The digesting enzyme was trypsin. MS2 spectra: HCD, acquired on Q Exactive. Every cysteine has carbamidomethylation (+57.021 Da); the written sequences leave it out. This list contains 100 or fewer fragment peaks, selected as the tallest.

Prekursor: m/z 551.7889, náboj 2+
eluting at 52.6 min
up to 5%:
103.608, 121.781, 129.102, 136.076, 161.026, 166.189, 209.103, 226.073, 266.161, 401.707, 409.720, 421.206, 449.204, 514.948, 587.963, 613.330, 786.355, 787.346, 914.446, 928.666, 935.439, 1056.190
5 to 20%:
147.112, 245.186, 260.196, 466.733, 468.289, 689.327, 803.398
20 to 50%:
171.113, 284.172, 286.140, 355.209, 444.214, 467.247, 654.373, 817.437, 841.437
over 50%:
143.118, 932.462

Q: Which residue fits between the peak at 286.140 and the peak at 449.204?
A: The difference is 163.064, which corresponds to tyrosine (Y), residue mass 163.063.

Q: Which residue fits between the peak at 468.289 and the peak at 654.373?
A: Observed difference: 186.084. Matching residue: tryptophan (W). Residue mass: 186.079.

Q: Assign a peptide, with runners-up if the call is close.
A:
* GIDYWLAHK: 99%

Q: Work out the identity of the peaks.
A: 129.102 y1-H2O, 136.076 Y immonium, 143.118 a2, 147.112 y1, 171.113 b2, 209.103 AH internal, 266.161 y2-H2O, 284.172 y2, 286.140 b3, 355.209 y3, 421.206 a4, 449.204 b4, 466.733 y7^2, 468.289 y4, 654.373 y5, 817.437 y6, 914.446 y7-H2O, 932.462 y7

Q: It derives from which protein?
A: Alpha-lactalbumin (LALBA, P00709), residues 119 to 127.

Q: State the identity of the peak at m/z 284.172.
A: That peak, m/z 284.172, is y2: the last 2 residues (HK), charge 1+.

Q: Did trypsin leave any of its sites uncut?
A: There are none.